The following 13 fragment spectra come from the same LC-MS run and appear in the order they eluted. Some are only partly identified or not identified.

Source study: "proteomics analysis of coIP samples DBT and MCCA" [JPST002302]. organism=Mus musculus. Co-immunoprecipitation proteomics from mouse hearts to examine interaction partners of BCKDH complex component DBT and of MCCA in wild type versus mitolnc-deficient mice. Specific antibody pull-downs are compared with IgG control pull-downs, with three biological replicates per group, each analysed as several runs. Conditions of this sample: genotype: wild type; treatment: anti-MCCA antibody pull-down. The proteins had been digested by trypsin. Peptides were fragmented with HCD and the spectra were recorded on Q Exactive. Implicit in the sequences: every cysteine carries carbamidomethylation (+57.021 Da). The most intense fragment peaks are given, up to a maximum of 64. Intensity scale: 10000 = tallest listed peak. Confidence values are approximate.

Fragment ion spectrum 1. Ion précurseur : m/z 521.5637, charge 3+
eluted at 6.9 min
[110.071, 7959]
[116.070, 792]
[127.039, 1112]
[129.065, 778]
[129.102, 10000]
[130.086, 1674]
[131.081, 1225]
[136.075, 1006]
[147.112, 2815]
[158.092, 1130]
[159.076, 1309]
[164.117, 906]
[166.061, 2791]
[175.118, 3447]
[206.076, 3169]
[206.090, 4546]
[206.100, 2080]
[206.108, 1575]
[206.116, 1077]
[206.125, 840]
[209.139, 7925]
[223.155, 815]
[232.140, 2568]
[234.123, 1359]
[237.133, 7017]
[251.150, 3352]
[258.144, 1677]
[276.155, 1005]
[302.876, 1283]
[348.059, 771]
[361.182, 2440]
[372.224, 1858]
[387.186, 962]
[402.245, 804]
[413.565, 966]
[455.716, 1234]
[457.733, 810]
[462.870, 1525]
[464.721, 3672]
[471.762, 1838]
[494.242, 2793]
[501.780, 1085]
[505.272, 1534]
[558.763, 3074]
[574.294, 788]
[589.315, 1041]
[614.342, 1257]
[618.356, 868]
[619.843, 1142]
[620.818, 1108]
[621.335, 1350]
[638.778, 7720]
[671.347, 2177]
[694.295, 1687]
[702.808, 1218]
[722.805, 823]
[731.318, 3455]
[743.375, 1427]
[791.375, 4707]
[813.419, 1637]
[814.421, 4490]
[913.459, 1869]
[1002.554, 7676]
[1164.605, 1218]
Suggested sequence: TGQCECRPNVQ(+0.98)GR
Posterior probability: 98%
Peak annotations:
638.778	y10²⁺
731.318	y12²⁺
175.118	y1
558.763	y9²⁺
494.242	y8²⁺
232.140	y2
361.182	y3
671.347	y6
694.295	y11-NH3²⁺
159.076	b2
131.081	a2
702.808	y11²⁺
158.092	y1-NH3
722.805	y12-NH3²⁺
574.294	y5

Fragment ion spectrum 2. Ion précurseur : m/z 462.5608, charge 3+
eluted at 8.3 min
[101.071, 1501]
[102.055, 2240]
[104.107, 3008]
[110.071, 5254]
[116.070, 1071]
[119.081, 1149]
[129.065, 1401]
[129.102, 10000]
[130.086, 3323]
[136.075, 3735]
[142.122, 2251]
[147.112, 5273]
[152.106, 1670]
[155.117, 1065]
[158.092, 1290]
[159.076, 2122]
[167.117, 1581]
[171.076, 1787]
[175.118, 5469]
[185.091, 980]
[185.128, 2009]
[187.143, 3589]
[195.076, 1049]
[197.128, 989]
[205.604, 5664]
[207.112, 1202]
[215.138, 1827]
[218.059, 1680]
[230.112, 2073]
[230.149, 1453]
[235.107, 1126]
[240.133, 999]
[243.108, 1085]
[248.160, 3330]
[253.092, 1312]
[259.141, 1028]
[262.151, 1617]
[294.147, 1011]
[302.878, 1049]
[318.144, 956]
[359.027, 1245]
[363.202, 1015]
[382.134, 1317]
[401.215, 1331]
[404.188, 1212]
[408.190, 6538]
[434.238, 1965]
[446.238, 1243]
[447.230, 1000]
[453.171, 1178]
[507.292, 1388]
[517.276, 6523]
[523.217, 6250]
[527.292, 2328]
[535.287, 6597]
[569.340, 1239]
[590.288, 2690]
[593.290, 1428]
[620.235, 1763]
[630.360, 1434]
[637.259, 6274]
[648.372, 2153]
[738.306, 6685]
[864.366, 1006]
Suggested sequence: KAYATITNN(+0.98)CTK
Posterior probability: 98%
Peak annotations:
129.102	y1-H2O
738.306	y6
535.287	b5
408.190	y3
517.276	b5-H2O
637.259	y5
523.217	y4
147.112	y1
136.075	imm. Y
187.143	int. TI-CO
248.160	y2
130.086	y1-NH3
648.372	b6
434.238	b4
215.138	int. TI
620.235	y5-NH3
230.149	y2-H2O
630.360	b6-H2O
507.292	a5
207.112	int. AY-CO
235.107	int. AY
116.070	y2-NH3²⁺
259.141	b5-H2O²⁺
363.202	b3
197.128	int. TI-H2O

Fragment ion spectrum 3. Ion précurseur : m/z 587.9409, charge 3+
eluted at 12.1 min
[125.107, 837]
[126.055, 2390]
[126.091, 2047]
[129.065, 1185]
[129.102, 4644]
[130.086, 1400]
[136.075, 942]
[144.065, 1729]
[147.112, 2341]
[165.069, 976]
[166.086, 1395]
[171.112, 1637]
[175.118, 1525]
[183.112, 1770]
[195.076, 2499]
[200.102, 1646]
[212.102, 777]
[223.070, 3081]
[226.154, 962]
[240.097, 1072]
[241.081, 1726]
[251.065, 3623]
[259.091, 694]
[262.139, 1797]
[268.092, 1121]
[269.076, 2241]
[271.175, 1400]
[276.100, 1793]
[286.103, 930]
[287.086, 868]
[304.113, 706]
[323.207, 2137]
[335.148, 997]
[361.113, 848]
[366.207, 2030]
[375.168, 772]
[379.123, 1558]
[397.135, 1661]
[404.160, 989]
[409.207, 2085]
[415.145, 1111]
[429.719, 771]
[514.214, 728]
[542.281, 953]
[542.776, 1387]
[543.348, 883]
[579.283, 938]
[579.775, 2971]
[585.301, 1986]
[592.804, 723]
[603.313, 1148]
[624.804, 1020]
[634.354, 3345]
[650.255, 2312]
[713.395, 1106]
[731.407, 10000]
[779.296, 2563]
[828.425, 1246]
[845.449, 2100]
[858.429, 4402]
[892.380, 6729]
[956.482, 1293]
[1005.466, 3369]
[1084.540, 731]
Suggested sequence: (+42.01)-EDQVM(+15.99)QQNPPKFDK
Posterior probability: 75%
Other possibilities: other, 25%
Peak annotations:
731.407	y6
129.102	y1-H2O
634.354	y5
147.112	y1
269.076	b2-H2O
323.207	int. PPK
845.449	y7
409.207	y3
366.207	y6²⁺
585.301	int. PPKFD
262.139	y2
144.065	a1
397.135	b3-H2O
130.086	y1-NH3
542.776	y9-NH3²⁺
956.482	y8-NH3
828.425	y7-NH3
415.145	b3
713.395	y6-H2O
624.804	y10²⁺
404.160	int. M(+15.99)QQ
542.281	y9-H2O²⁺
287.086	b2
375.168	int. QVM(+15.99)
1084.540	y9-NH3
514.214	b4
592.804	y10-CH4SO²⁺
259.091	a2

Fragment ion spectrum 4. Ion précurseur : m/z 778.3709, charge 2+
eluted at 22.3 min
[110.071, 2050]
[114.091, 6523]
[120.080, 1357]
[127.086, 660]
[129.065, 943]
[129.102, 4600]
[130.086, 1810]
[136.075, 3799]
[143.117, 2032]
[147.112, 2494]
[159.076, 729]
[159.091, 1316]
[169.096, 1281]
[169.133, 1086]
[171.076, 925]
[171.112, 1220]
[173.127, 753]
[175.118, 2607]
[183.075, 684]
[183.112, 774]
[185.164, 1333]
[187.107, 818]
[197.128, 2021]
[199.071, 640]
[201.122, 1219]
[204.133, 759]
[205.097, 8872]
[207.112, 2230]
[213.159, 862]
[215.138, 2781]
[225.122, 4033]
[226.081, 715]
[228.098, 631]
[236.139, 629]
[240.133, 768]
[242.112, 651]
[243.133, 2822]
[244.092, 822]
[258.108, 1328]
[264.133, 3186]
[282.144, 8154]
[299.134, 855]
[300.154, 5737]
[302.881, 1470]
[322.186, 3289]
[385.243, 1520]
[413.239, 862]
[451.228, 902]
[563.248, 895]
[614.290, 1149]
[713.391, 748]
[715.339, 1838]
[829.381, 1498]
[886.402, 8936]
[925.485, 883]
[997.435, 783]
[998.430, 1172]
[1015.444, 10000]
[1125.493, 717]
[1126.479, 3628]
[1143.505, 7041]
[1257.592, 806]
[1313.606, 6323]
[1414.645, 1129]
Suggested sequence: (+42.01)-VTGLQEGNTYEFR
Posterior probability: 85%
Other possibilities: other, 15%
Peak annotations:
1015.444	y8
886.402	y7
282.144	b3-H2O
1143.505	y9
114.091	a1
1313.606	y11
300.154	b3
225.122	b2-H2O
136.075	imm. Y
1126.479	y9-NH3
322.186	y2
243.133	b2
215.138	a2
175.118	y1
143.117	int. GL-CO
715.339	y5
385.243	a4
829.381	y6
120.080	imm. F
258.108	int. QE
171.112	int. GL
614.290	y4
1414.645	y12
451.228	y3
563.248	y9-H2O²⁺
413.239	b4
997.435	y8-H2O
159.076	int. TG
1125.493	y9-H2O

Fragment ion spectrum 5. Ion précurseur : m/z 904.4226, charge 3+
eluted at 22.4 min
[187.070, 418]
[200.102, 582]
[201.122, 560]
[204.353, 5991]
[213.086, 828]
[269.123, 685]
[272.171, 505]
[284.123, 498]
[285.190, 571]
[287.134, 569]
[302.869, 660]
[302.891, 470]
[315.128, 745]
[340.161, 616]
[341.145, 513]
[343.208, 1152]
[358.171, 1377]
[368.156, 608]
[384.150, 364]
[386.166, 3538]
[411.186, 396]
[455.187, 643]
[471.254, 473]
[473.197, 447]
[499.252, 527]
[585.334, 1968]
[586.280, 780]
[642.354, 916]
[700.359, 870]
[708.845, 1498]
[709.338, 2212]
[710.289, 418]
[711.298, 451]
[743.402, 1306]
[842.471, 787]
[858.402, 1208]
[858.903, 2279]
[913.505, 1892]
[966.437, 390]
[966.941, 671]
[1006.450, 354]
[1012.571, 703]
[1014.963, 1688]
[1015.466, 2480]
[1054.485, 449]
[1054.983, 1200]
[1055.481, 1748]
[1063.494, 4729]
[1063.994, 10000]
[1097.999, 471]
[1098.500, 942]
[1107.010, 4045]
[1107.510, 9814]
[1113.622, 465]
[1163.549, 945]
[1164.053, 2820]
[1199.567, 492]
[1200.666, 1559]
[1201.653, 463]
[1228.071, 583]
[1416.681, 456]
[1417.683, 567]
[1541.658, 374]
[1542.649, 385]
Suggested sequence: N(+0.98)AAGAISPPSEPSDAITCRDDLEAPR
Posterior probability: 95%
Peak annotations:
1063.994	y19²⁺ iso1
1107.510	y20²⁺ iso1
1063.494	y19²⁺
1107.010	y20²⁺
386.166	b5
1015.466	y18²⁺ iso1
858.903	y15²⁺ iso1
585.334	y5
1014.963	y18²⁺
708.845	y12²⁺
358.171	a5
858.402	y15²⁺
343.208	y3
1163.549	y21²⁺
1098.500	y20-NH3²⁺
700.359	y6
586.280	b7
315.128	b4
966.941	y17²⁺ iso1
368.156	b5-H2O
200.102	int. AAG
287.134	a4
1417.683	y12 iso1
499.252	b6
272.171	y2
471.254	a6
1097.999	y20-H2O²⁺
1416.681	y12
1054.485	y19-H2O²⁺
187.070	b2
411.186	int. PPSE
966.437	y17²⁺
1006.450	b20²⁺

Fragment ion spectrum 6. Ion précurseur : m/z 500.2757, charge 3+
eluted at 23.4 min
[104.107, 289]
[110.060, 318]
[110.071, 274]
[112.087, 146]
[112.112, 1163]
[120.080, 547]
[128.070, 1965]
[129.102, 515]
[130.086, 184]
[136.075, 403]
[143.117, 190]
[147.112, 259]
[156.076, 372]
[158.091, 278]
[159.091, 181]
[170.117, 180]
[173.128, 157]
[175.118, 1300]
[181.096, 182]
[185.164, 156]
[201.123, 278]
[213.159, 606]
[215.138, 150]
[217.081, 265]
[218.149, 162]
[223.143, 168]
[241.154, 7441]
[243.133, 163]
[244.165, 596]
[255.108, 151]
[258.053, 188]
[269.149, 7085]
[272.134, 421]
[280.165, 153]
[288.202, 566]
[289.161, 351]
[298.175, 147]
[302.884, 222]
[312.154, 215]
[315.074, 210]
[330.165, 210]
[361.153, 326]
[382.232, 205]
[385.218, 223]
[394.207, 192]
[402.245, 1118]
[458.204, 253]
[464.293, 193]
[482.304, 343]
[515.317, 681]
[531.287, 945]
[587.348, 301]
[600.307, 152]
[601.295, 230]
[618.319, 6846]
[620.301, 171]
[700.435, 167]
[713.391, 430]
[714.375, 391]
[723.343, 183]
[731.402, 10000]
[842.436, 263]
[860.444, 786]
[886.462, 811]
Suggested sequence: M(+15.99)GVGPPLDSIPTVAK isolated at M+1
Posterior probability: 40%
Other possibilities: other, 60%
Peak annotations:
515.317	y5
129.102	y1-H2O
361.153	b4
201.123	y2-NH3
147.112	y1
458.204	b5
394.207	b5-CH4SO
130.086	y1-NH3
218.149	y2

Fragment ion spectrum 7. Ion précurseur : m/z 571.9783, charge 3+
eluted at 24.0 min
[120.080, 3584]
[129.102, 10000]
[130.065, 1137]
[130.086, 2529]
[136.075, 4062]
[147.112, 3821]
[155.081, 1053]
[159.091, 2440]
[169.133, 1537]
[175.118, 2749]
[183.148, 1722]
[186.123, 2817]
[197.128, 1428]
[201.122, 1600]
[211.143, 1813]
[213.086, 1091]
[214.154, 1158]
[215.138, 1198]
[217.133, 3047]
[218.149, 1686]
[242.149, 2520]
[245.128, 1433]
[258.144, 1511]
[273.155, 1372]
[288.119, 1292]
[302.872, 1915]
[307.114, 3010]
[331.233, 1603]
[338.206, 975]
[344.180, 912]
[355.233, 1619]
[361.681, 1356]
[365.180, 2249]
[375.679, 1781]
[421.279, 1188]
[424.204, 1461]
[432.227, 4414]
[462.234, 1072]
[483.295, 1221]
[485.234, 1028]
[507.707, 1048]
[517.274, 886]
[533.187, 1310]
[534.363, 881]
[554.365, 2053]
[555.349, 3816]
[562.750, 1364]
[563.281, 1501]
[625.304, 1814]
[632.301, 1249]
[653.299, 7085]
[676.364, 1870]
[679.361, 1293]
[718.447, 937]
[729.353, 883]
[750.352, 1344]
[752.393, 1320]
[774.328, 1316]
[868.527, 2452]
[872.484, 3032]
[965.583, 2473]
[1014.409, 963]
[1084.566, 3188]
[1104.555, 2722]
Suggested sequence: IPFSGKPDPVITWQ(+0.98)K
Posterior probability: 98%
Peak annotations:
129.102	y1-H2O
147.112	y1
120.080	imm. F
1084.566	y9
872.484	y7
130.086	y1-NH3
159.091	imm. W
676.364	y5
211.143	b2
183.148	a2
258.144	y2-H2O
563.281	y4
273.155	int. SGK
752.393	y13²⁺
462.234	y3
517.274	int. PFSGK

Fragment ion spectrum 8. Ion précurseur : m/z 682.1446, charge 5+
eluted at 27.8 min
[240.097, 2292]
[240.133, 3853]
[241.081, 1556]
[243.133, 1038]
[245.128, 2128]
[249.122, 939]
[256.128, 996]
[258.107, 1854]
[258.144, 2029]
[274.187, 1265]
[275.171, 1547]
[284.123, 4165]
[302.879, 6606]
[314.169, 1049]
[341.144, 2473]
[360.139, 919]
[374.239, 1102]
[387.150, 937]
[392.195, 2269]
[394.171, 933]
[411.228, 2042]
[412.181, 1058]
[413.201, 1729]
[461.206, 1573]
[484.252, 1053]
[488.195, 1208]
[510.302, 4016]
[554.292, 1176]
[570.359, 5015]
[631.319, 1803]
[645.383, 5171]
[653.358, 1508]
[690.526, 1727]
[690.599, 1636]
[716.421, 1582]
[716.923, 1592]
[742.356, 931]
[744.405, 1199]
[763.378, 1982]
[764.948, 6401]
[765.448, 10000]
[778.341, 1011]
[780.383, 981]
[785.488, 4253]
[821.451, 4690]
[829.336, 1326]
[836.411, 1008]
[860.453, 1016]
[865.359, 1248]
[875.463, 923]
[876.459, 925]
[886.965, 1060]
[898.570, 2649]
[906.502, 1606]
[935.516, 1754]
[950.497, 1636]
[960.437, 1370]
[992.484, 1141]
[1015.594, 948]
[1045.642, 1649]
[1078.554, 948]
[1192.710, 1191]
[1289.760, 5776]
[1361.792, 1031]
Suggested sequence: DVVM(+15.99)TDTSITEEQAGPGEPAAPFFISKPVVQK isolated at M+2
Posterior probability: 90%
Peak annotations:
765.448	y14²⁺ iso1
764.948	y14²⁺
1289.760	y11
645.383	y11²⁺
570.359	y5
785.488	y7
284.123	int. PGE
510.302	y14³⁺
240.133	int. PAA
898.570	y8
341.144	int. GPGE
392.195	int. PFF
258.144	y2-NH3
631.319	int. PAAPFF
1045.642	y9
906.502	y17²⁺
716.923	y13²⁺ iso1
716.421	y13²⁺
461.206	b4
275.171	y2
960.437	b9-H2O
865.359	b8
488.195	int. TEEQ
1192.710	y10
374.239	y3
484.252	int. PAAPF
314.169	b3
387.150	int. EEQ
876.459	y25³⁺
360.139	int. TEE

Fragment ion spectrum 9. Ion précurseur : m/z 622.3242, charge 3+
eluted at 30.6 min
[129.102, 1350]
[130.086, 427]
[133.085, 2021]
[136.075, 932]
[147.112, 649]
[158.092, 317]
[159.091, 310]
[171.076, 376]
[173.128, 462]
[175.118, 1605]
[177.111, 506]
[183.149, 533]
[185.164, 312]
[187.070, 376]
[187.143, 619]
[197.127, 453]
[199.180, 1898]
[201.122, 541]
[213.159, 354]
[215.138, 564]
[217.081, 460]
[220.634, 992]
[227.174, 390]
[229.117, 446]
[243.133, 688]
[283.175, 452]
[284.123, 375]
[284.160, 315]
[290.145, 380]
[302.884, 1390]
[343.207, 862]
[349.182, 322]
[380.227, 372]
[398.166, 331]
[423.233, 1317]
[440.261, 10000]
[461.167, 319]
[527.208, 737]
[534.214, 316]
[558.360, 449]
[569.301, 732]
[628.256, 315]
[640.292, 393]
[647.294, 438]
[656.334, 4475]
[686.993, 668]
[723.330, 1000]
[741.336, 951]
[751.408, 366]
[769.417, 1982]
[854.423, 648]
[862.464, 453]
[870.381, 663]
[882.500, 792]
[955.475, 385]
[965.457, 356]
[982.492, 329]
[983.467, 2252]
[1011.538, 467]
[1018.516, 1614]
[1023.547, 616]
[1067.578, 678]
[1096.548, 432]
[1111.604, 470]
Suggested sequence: LPNAN(+0.98)ETLELLSEPPAR
Posterior probability: 50%
Other possibilities: LPN(+0.98)ANETLELLSEPPAR, 45%
Positional isomers that this scan does not fully resolve.
Peak annotations under the best match:
440.261	y4
656.334	y6
983.467	b9
769.417	y7
199.180	int. LL-CO
175.118	y1
423.233	y4-NH3
723.330	b7-H2O
220.634	y4²⁺
741.336	b7
343.207	y3
882.500	y8
527.208	int. PNAN(+0.98)E
569.301	y5
243.133	int. LE
854.423	b8
187.143	int. TL-CO
215.138	int. TL
201.122	int. LS
183.149	a2
1011.538	y9
173.128	int. LS-CO
217.081	int. SE
197.127	int. TL-H2O
1096.548	b10
640.292	b6
227.174	int. LL
955.475	a9
187.070	int. AN(+0.98)
751.408	y7-H2O
965.457	b9-H2O
398.166	int. PNAN(+0.98)
158.092	y1-NH3
628.256	int. PNAN(+0.98)ET

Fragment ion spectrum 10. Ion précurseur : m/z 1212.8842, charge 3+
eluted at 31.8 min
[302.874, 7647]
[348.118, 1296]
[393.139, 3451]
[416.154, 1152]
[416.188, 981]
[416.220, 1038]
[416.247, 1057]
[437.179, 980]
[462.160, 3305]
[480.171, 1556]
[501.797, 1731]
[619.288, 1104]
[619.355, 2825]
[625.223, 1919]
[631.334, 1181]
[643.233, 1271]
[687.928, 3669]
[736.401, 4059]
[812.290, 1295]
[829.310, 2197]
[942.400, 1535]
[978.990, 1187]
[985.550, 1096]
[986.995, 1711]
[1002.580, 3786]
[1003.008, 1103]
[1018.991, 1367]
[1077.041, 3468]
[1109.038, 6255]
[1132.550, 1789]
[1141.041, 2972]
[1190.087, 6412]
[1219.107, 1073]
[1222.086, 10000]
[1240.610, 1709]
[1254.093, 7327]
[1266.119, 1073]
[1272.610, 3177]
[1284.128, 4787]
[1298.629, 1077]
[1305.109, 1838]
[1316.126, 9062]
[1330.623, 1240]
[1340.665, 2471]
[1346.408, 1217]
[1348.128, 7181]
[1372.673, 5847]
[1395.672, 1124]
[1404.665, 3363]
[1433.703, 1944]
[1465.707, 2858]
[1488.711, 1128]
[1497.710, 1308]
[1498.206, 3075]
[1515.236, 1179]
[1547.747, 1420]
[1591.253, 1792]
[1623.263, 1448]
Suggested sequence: NDYSYWLSTPEPM(+15.99)P(+15.99)M(+15.99)SM(+15.99)APISGDNIRPFISR
Posterior probability: 30%
Other possibilities: NDYSYWLSTPEP(+15.99)MP(+15.99)M(+15.99)SM(+15.99)APISGDNIRPFISR, 5%; other, 65%
Positional isomers that this scan does not fully resolve.
Peak annotations under the best match:
1222.086	y22-CH4SO²⁺
1316.126	y24-CH4SO²⁺
1254.093	y22²⁺
1348.128	y24²⁺
1109.038	y20-CH4SO²⁺
1372.673	y25-CH4SO²⁺
736.401	y13²⁺
1002.580	y8
393.139	b3
1404.665	y25²⁺
462.160	b4-H2O
1498.206	y26²⁺ iso1
1141.041	y20²⁺
1465.707	y26-CH4SO²⁺
619.355	y5
829.310	b6
625.223	b5-H2O
501.797	y8²⁺
986.995	y18-CH4SO²⁺
480.171	b4
942.400	b7
1018.991	y18²⁺
1497.710	y26²⁺
812.290	b6-NH3
643.233	b5
631.334	y11²⁺
1488.711	y26-H2O²⁺
1395.672	y25-H2O²⁺
985.550	y8-NH3
437.179	int. SYW

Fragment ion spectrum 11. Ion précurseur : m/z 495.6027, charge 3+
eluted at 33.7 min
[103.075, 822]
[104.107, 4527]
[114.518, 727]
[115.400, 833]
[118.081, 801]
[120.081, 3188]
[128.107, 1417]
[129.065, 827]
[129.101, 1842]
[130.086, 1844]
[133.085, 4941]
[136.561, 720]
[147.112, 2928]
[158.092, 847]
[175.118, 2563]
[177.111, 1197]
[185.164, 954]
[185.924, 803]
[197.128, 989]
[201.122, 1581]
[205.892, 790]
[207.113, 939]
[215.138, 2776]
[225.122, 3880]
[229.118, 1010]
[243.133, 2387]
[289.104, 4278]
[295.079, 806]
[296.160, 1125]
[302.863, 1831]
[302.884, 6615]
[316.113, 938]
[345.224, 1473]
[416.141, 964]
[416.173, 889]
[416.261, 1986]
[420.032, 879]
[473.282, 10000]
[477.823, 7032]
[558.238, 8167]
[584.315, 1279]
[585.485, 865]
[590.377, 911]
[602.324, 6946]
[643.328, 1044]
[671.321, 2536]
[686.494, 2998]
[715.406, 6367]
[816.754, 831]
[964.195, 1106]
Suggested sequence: (+42.01)-LSAEDLVLEGAGLR
Posterior probability: 90%
Peak annotations:
473.282	y5
558.238	b5
602.324	y6
715.406	y7
225.122	b2-H2O
215.138	a2
175.118	y1
671.321	b6
243.133	b2
416.261	y4
201.122	int. DL-CO
345.224	y3
128.107	a1
584.315	y6-H2O
296.160	b3-H2O
643.328	a6
229.118	int. DL
316.113	int. AED
158.092	y1-NH3
129.065	int. GA

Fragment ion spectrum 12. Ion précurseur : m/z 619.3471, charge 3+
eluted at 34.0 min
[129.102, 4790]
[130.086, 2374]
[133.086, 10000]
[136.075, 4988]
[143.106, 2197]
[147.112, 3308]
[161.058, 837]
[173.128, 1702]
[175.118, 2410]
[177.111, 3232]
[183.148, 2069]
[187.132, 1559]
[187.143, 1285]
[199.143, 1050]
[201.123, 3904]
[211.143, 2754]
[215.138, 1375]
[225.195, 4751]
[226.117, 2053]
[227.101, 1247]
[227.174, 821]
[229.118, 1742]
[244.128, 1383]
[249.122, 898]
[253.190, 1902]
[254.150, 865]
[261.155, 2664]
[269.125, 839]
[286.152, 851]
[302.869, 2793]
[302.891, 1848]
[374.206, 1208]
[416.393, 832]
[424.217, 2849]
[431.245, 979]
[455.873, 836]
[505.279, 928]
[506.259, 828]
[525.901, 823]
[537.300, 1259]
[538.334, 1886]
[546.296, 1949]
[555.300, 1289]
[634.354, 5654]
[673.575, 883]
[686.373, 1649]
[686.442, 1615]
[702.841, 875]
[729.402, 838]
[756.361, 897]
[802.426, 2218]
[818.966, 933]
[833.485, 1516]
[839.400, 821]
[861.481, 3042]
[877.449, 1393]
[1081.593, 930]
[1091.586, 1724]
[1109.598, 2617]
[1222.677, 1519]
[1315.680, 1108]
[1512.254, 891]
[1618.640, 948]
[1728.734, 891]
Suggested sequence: (+26.02)-LLERPPEFTLPLYNK
Posterior probability: 75%
Other possibilities: other, 25%
Peak annotations:
634.354	y5
136.075	imm. Y
129.102	y1-H2O
225.195	a2
147.112	y1
861.481	b7
424.217	y3
261.155	y2
1109.598	b9
130.086	y1-NH3
802.426	y13²⁺
546.296	b9-H2O²⁺
253.190	b2
538.334	b4
1091.586	b9-H2O
1222.677	b10
833.485	a7
244.128	y2-NH3
555.300	b9²⁺
537.300	y4
374.206	int. PLY
431.245	b7²⁺

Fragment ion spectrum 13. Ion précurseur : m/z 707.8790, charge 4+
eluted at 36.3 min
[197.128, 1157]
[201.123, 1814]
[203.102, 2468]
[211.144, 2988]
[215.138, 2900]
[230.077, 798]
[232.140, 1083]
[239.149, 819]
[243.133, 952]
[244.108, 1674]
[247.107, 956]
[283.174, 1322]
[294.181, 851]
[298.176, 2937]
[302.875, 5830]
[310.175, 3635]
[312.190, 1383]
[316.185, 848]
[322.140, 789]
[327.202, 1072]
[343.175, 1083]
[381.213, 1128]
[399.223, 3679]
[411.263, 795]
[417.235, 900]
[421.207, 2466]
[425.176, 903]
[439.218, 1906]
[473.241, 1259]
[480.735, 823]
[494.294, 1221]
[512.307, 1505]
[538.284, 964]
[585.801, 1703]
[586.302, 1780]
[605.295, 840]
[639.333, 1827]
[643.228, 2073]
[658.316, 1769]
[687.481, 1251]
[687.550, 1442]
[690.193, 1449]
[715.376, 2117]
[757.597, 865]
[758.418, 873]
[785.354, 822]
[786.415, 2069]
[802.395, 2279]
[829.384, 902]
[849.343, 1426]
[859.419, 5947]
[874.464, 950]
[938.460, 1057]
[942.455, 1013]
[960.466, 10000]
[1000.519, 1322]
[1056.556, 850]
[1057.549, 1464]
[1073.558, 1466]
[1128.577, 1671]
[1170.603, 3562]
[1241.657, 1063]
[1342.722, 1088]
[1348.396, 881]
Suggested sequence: TTITIGWVKPLFDGGAPITGYTVEYK isolated at M+1
Posterior probability: 99%
Peak annotations:
960.466	y8
859.419	y7
399.223	b4-H2O
310.175	y2
1170.603	y10
211.144	int. PL
298.176	b3-H2O
215.138	int. TI
203.102	b2
421.207	y3-H2O
802.395	y6
439.218	y3
639.333	y5
201.123	int. TV
586.302	y10²⁺ iso1
585.801	y10²⁺
244.108	int. GW
512.307	b5-H2O
1073.558	y9
312.190	int. PIT
473.241	int. PLFD
197.128	int. TI-H2O
343.175	int. GWV
942.455	y8-H2O
538.284	y4
417.235	b4
294.181	int. PIT-H2O
316.185	b3
480.735	y8²⁺
230.077	int. DGG
322.140	int. TGY